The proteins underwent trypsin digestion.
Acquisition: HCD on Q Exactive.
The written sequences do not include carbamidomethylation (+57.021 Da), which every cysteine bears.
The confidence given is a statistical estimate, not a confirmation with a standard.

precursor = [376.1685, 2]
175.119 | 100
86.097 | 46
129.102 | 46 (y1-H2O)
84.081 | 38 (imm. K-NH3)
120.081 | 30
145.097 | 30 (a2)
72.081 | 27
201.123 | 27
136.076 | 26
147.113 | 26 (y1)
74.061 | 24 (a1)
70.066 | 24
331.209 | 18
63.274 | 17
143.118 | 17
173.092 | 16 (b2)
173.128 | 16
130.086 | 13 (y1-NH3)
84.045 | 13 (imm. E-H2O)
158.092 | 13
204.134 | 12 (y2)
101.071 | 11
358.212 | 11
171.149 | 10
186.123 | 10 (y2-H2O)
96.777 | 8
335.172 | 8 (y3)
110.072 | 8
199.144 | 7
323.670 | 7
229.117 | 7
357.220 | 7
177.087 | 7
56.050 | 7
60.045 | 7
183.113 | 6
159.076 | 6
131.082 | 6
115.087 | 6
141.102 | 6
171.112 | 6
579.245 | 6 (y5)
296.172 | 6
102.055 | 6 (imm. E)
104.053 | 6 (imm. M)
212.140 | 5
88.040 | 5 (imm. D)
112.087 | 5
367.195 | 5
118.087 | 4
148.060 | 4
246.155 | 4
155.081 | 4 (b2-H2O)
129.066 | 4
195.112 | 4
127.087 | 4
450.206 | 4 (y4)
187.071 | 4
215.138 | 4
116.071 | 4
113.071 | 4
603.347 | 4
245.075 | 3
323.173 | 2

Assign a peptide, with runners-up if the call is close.
  TAEDMGK (99%)

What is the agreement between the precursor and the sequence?
The deviation from the calculated m/z of 376.1682 is +0.9 ppm.